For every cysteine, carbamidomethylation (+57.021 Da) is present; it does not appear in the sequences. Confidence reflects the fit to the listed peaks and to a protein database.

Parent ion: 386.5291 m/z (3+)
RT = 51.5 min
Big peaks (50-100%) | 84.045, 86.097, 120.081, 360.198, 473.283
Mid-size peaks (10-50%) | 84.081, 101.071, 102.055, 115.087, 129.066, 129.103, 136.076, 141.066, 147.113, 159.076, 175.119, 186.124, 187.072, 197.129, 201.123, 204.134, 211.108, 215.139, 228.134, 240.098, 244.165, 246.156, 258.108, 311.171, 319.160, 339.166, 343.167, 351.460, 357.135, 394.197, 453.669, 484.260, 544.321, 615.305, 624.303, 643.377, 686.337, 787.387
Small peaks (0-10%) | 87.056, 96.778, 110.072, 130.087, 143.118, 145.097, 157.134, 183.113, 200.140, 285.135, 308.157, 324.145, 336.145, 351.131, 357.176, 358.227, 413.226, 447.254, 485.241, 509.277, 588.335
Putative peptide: AGEITAMAHTR [99%]
Chemical formula: C47H80N16O16S
Mass error: -0.4 ppm
Bond coverage: 8 of 10
Organism: Escherichia coli
Precursor neutral mass: 1156.565 Da
Marked peaks:
- imm. L/I, 86.10
- imm. E-H2O, 84.05
- b2, 129.07
- a2, 101.07
- y1, 175.12
- b3-H2O, 240.10
- b3, 258.11
- y4, 484.26
- y6, 686.34
- y5, 615.31
- imm. E, 102.06
- y7, 787.39
- y7^2+, 394.20
- imm. H, 110.07
- y3, 413.23
- y5^2+, 308.16

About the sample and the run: Organisms in this study: Escherichia coli and Bacillus subtilis subsp. subtilis 6051-HGW. Sample details: strain: K12; material: cells; medium: M9 minimal medium with glucose; treatment: glucose-2-13C labeling; dose: 0% 13C2 glucose (natural abundance). For digestion, trypsin was used. Tandem mass spectra were obtained on Q Exactive Plus by means of HCD fragmentation.